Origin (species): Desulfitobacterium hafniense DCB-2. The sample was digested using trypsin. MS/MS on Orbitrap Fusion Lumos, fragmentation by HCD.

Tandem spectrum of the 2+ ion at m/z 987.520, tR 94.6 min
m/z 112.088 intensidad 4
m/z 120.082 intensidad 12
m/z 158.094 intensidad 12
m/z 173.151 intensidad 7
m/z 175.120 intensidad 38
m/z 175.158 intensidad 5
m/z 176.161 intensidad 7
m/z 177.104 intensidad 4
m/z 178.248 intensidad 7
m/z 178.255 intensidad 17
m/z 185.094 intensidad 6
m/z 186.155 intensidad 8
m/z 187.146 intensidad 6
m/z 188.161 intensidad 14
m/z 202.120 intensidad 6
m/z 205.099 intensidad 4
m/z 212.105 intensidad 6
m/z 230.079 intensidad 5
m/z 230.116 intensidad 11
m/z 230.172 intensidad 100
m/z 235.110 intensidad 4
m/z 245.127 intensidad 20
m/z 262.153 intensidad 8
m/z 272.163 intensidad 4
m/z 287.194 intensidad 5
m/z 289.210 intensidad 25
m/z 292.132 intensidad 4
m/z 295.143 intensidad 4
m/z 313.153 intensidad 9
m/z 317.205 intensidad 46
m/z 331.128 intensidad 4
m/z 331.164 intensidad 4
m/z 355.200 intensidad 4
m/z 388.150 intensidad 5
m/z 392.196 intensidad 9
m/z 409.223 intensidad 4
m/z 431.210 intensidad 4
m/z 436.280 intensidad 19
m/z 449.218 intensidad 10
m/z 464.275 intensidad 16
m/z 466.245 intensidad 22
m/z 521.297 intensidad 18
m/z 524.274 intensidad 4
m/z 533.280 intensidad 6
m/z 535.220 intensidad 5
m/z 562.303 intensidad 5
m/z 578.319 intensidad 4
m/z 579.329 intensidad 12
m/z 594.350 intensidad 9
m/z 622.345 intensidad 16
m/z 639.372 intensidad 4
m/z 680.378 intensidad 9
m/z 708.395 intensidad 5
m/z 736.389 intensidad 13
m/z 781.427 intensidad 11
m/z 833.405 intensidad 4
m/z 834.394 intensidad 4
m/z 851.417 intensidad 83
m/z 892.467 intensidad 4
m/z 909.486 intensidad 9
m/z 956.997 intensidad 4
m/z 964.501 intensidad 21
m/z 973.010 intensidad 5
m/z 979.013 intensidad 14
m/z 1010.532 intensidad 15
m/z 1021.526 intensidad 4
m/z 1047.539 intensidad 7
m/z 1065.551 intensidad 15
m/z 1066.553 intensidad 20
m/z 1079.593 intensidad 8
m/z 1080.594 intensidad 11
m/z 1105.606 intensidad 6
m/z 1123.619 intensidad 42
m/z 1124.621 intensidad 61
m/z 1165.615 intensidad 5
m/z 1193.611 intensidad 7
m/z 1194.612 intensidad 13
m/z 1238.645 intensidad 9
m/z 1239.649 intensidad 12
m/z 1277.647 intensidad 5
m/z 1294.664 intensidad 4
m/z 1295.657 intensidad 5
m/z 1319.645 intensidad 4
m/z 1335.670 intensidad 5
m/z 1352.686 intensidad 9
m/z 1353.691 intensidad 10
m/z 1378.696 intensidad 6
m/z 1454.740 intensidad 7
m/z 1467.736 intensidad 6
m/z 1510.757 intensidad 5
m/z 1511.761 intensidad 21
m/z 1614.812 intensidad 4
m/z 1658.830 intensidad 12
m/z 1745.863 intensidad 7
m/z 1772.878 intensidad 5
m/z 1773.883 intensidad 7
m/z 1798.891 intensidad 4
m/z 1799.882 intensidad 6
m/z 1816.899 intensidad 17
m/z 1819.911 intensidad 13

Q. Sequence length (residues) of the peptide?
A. Residues: 16.

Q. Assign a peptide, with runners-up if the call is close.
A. [TMT6plex]-SFGTNDLTQTTLGFSR (0.99)

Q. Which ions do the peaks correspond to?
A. 112.088 is imm(R-NH3), 120.082 is imm(F), 158.094 is y1-NH3, 175.120 is y1, 177.104 is internal FG-CO, 202.120 is internal TQ-CO, 205.099 is internal FG, 212.105 is internal TQ-H2O, 230.079 is internal ND, 230.116 is internal TQ, 230.172 is intact tag, 235.110 is internal FS, 245.127 is y2-NH3, 262.153 is y2, 272.163 is internal TLG, 289.210 is a1, 292.132 is internal GFS, 313.153 is internal TQT-H2O, 317.205 is b1, 331.128 is internal TND, 331.164 is internal TQT, 388.150 is internal GTND, 392.196 is y3-NH3, 409.223 is y3, 436.280 is a2, 449.218 is y4-NH3, 464.275 is b2, 466.245 is y4, 521.297 is b3, 579.329 is y5, 594.350 is a4, 622.345 is b4, 680.378 is y6, 708.395 is a5, 736.389 is b5, 781.427 is y7, 833.405 is b6-H2O, 834.394 is b6-NH3, 851.417 is b6, 892.467 is y8-NH3, 909.486 is y8, 964.501 is b7, 979.013 is prec-NH3^2, 1010.532 is y9, 1047.539 is b8-H2O, 1065.551 is b8, 1105.606 is y10-H2O, 1123.619 is y10, 1165.615 is a9, 1193.611 is b9, 1238.645 is y11, 1239.649 is y11+i, 1294.664 is b10, 1295.657 is b10+i, 1335.670 is y12-NH3, 1352.686 is y12, 1353.691 is y12+i, 1510.757 is y14

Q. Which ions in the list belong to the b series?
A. b1, b2, b3, b4, b5, b6, b7, b8, b9 and b10.

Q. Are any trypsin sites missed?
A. Zero missed sites.

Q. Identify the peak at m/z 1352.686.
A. m/z 1352.686 is labelled y12, which refers to the last 12 residues (NDLTQTTLGFSR), charge 1+.

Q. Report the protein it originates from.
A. Pyruvate, phosphate dikinase (Dhaf_4251, B8FUI7), residues 769 to 784.